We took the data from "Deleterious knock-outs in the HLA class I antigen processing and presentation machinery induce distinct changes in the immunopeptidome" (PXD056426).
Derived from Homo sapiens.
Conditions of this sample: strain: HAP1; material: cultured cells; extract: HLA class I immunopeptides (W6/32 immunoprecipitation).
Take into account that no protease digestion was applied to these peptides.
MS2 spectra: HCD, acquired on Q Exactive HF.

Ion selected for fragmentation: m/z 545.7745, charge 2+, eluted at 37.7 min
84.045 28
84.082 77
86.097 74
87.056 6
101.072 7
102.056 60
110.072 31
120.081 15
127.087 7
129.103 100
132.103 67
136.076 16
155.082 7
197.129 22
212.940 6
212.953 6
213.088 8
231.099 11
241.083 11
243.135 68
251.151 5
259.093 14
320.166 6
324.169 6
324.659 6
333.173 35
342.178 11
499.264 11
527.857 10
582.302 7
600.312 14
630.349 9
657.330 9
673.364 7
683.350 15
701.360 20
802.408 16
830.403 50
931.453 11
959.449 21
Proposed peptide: REVNTTEEL, secure
PTMs: none; Elemental formula: C44H75N13O19; Error: +3.9 ppm; Share of listed intensity explained: 54%; Cleavages seen: 5 of 8; From protein: Protein fem-1 homolog A (FEM1A, Q9BSK4); Location: 352-360; Taxon: Homo sapiens; Measured neutral mass: 1089.534 Da; Order taken from the database: R1-N4
Labelled peaks: 84.045 = E-H2O immonium | 86.097 = L/I immonium | 87.056 = N immonium | 102.056 = E immonium | 132.103 = y1 | 243.135 = y2-H2O | 342.178 = b6-H2O++ | 499.264 = b4 | 582.302 = b5-H2O | 600.312 = b5 | 673.364 = a6 | 683.350 = b6-H2O | 701.360 = b6 | 802.408 = a7 | 830.403 = b7 | 931.453 = a8 | 959.449 = b8